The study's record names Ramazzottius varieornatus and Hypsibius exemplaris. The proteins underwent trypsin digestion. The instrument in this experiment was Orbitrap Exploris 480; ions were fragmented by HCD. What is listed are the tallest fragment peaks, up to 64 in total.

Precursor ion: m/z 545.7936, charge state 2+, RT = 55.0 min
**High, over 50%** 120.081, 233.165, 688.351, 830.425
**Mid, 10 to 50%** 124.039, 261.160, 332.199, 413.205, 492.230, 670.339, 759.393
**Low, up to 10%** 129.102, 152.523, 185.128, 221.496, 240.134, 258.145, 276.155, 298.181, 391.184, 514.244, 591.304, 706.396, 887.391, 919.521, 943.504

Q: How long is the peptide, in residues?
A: The peptide has 10 residues.

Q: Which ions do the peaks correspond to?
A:
| m/z | ion |
|---|---|
| 276.155 | y2 +EK |
| 391.184 | y3 +D |
| 492.230 | y4 +T |
| 591.304 | y5 +V |
| 688.351 | y6 +P |
| 759.393 | y7 +A |
| 830.425 | y8 +A |
| 943.504 | y9 +L |
| 261.160 | b2 +FL |
| 332.199 | b3 +A |
| 129.102 | y1-H2O |
| 258.145 | y2-H2O |
| 670.339 | y6-H2O |
| 233.165 | a2 |
| 185.128 | int. LA |
| 240.134 | int. AAP |
| 413.205 | int. PVTD |
| 120.081 | imm F |

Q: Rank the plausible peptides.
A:
- FLAAPVTDEK 0.99

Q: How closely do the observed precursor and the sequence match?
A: The calculated value is m/z 545.7926, and the resulting error is +1.9 ppm.

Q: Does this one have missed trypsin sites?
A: None present.

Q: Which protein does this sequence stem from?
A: Very-long-chain 3-oxoacyl-CoA reductase-A (BV898_06426, A0A1W0WWS5, Hypsibius exemplaris), residues 173 to 182.